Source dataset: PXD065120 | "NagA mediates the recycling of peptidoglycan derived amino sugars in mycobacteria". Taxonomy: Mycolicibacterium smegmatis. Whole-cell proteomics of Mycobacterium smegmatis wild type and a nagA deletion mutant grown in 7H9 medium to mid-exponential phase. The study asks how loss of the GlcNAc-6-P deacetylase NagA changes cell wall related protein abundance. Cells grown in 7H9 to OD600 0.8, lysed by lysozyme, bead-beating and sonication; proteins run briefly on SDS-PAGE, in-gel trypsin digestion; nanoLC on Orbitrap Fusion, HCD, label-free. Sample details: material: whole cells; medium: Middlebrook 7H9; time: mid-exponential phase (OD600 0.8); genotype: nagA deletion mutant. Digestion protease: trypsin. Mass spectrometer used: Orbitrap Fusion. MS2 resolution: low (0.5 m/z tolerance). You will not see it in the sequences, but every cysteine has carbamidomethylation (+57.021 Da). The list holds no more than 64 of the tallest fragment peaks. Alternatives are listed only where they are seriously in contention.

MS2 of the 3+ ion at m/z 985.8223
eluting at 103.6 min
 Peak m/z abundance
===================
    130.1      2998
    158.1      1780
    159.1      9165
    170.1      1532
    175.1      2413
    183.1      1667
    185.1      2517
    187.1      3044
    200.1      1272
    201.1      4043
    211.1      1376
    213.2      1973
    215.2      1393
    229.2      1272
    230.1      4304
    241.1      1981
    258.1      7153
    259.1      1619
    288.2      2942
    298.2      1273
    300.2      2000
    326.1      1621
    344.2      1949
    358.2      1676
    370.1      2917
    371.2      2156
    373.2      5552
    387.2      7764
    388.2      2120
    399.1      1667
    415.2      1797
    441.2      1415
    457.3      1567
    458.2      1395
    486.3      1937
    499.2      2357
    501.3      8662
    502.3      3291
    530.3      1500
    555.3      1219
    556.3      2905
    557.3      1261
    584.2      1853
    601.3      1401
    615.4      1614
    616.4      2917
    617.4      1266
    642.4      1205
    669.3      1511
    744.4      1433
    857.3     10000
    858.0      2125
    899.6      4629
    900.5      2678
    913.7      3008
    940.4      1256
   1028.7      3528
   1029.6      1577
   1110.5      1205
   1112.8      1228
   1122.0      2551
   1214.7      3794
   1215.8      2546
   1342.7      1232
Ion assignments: y14^2+ or y22^3+ at 857.3, immonium W at 159.1, y4 at 501.3, b3 at 387.2, b2 at 258.1, y3 at 373.2, y8 at 899.6, a2 at 230.1, y10 at 1214.7, y9 at 1028.7, y4 iso1 at 502.3, y3^2+ at 187.1, y15^2+ at 913.7, y5 at 616.4, y8 iso1 at 900.5, y19^2+ at 1122.0, y10 iso1 at 1215.8, y1 at 175.1, b3 iso1 at 388.2, b4 at 486.3, y9 iso1 at 1029.6, b5 at 601.3, y5 iso1 at 617.4, y11 at 1342.7
Leading candidate: WAEVDIETGELPSWQWEGLIDKPTR (prob. 0.99)
Matched intensity: 57% | From protein: Aminotransferase/cysteine desulfurase (MSMEI_6196, I7GAN2) | Residues: 135-159 | Protein's organism: Mycolicibacterium smegmatis | Order not shown by the fragments: W1-A2, E7-E10, L11-W14, G18-I20, P23-T24